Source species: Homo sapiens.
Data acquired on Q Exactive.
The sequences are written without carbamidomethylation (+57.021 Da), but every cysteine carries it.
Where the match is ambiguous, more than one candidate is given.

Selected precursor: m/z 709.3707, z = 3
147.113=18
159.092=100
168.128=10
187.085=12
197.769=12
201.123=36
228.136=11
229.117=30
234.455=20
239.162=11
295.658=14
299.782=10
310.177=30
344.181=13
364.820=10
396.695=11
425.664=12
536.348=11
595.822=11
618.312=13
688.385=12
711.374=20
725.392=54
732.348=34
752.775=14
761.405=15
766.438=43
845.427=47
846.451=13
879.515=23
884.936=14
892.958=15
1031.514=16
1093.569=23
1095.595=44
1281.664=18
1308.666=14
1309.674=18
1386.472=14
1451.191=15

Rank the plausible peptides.
1. RSM[+15.9949]NINLWSEITELLYK | 0.99

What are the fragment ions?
[(147.113, "y1"), (159.092, "imm(W)"), (187.085, "b3-H2O 2+"), (228.136, "internal-NI"), (310.177, "y2"), (344.181, "internal-EIT"), (536.348, "y4"), (618.312, "b5"), (732.348, "b6"), (766.438, "y6"), (845.427, "b7"), (879.515, "y7"), (1031.514, "b8"), (1095.595, "y9"), (1281.664, "y10")]

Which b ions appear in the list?
b5, b6, b7 and b8.

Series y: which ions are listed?
y1, y2, y4, y6, y7, y9 and y10.